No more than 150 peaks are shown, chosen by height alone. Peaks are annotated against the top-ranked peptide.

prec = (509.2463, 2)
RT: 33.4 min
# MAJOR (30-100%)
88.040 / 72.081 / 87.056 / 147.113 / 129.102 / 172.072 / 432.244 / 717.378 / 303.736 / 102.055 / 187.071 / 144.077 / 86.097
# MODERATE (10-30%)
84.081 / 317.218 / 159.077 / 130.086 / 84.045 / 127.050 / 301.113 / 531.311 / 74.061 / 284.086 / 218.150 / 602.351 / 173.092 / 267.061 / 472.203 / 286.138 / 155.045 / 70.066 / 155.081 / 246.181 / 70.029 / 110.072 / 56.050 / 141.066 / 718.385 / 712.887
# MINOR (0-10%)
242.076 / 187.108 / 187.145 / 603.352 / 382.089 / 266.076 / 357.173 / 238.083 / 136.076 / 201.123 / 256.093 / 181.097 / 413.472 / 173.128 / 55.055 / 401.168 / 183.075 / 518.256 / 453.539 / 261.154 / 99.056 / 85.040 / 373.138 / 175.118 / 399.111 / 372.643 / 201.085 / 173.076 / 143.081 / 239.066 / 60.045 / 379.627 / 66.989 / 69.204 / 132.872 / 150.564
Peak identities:
m/z 88.040: imm D
m/z 72.081: imm V
m/z 87.056: a1
m/z 147.113: y1
m/z 129.102: y1-H2O
m/z 172.072: b2
m/z 432.244: y4
m/z 717.378: y7
m/z 102.055: imm E
m/z 144.077: a2
m/z 84.081: imm K-NH3
m/z 317.218: y3
m/z 130.086: y1-NH3
m/z 84.045: imm E-H2O
m/z 301.113: b3
m/z 531.311: y5
m/z 284.086: b3-NH3
m/z 602.351: y6
m/z 286.138: internal DAV
m/z 155.045: b2-NH3
m/z 246.181: y2
m/z 718.385: y7 isotope
m/z 603.352: y6 isotope
m/z 357.173: internal AVDA
m/z 401.168: internal DAVD
m/z 399.111: b4-NH3
m/z 173.076: b2 isotope
Interpretation: NGEDAVDAVK (confidence 0.99)
PTMs: none | Monoisotopic mass: 1016.4775 Da | Precursor mass error: +0.6 ppm | Intensity explained: 60%

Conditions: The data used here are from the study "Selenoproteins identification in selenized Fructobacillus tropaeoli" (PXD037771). The sample was sourced from Fructobacillus tropaeoli. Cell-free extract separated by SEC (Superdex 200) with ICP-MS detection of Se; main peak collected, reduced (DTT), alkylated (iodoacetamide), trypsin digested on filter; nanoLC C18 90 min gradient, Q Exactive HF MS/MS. Recorded for this sample: strain: CRL 2034; material: cell-free extract; medium: MRSf; time: 24 h growth; extract: size-exclusion chromatography selenium peak fraction, trypsin digest. Protein digestion was performed with trypsin. Fragmentation: HCD; instrument: Q Exactive HF.